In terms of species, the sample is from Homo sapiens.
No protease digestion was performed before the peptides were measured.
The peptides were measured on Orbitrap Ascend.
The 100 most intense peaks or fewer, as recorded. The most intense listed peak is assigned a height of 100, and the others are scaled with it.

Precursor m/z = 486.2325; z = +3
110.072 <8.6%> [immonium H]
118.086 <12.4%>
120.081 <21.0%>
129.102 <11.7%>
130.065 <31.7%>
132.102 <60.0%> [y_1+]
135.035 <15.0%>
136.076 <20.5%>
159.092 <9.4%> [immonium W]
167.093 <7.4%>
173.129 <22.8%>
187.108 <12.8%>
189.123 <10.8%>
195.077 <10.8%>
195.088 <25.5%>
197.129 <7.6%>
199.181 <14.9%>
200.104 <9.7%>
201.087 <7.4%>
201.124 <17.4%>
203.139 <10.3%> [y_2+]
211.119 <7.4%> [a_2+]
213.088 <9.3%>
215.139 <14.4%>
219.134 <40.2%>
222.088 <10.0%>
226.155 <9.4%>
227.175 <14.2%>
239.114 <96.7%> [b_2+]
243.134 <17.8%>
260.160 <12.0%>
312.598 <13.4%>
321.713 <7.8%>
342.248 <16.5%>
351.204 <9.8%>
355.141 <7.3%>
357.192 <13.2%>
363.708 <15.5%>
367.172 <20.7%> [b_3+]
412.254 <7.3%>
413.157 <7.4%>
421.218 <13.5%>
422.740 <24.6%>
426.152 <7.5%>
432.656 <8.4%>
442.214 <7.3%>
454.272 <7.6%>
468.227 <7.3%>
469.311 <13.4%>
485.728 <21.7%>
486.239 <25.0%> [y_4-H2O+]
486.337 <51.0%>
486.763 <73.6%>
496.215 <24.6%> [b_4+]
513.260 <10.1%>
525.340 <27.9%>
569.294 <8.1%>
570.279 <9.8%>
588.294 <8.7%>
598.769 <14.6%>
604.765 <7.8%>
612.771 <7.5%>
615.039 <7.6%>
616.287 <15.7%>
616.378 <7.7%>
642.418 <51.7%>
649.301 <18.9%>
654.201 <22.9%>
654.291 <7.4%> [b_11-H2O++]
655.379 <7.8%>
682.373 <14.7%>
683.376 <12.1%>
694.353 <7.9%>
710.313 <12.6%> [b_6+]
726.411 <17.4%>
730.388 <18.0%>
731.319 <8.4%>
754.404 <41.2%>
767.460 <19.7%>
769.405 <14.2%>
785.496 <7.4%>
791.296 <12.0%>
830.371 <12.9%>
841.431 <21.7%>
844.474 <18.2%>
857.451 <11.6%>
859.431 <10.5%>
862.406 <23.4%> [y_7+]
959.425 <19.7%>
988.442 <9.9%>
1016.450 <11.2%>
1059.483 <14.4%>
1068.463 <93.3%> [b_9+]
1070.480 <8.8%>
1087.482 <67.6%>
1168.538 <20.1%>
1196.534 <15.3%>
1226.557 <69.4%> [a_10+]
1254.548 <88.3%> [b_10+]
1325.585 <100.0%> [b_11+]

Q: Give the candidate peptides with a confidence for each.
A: THQEVDSRDWAL
Assignment confidence: 0.99

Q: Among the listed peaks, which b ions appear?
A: b2, b3, b4, b6, b9, b10 and b11.

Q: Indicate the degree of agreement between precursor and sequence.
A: The m/z calculates to 486.2320, so the error is +1.0 ppm.